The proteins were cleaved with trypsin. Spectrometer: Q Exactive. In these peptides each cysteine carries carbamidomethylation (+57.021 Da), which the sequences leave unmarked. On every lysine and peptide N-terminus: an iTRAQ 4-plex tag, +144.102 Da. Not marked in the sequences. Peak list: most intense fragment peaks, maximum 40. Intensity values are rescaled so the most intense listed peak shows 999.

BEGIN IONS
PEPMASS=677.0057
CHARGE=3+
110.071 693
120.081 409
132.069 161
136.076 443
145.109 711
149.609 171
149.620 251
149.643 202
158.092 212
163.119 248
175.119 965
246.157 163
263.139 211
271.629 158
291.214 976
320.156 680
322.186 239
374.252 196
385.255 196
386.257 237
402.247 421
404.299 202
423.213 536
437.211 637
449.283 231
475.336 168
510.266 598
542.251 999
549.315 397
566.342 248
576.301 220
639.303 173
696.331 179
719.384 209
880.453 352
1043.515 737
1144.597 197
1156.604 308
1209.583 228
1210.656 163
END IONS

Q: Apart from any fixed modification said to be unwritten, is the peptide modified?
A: No reportable modification.

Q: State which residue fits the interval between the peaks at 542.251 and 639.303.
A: The step is 97.052; proline (P) has residue mass 97.053 and matches it.

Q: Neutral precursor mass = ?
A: (m/z − 1.00728) × 3 = 2027.995 Da.

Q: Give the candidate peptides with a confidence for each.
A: HEMPPHIYAIADTAYR (99%)

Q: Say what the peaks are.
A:
m/z 110.071: imm H
m/z 136.076: imm Y
m/z 145.109: tag ion
m/z 158.092: y(1)-NH3
m/z 175.119: y(1)
m/z 271.629: b(3)++
m/z 320.156: b(4)++
m/z 437.211: b(6)++
m/z 510.266: y(4)
m/z 542.251: b(3)
m/z 639.303: b(4)
m/z 696.331: y(6)
m/z 880.453: y(8)
m/z 1043.515: y(9)
m/z 1156.604: y(10)